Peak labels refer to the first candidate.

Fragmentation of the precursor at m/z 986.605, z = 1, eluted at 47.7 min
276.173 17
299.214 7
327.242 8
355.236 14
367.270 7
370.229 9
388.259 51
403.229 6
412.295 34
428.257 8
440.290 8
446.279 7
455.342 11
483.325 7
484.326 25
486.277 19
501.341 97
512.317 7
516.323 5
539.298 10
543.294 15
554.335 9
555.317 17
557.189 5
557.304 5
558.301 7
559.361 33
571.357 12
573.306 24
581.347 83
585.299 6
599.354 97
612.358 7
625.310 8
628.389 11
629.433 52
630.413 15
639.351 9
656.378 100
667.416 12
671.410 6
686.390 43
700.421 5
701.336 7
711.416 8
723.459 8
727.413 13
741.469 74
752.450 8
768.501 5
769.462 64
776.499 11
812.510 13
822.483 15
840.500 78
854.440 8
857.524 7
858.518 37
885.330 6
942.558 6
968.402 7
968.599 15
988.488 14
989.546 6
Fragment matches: y4 at 388.259 | y5 at 501.341 | y6 at 629.433 | y7 at 776.499 | b4 at 486.277 | b5 at 599.354 | b6 at 656.378 | b7 at 769.462 | b8 at 840.500 | y5-NH3 at 484.326 | b5-H2O at 581.347 | b6-NH3 at 639.351 | b7-NH3 at 752.450 | b8-H2O at 822.483 | a5 at 571.357 | a6 at 628.389 | a7 at 741.469 | a8 at 812.510 | precursor-H2O at 968.599 | int(FK) at 276.173 | int(LGLA) at 355.236 | int(KLGL) at 412.295 | int(FKLG) at 446.279
Best hit: [-17.0265]-QVFKLGLAK [0.99]
Modifications: cyclisation to pyroglutamate on the N-terminus
Share of listed intensity explained: 67%
Protein's organism: Homo sapiens
Measured neutral mass: 985.598 Da
Order taken from the database: Q1-V2

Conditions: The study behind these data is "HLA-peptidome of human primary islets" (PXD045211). The sample is from Homo sapiens. Protease: none. The experiment used timsTOF SCP as its mass spectrometer.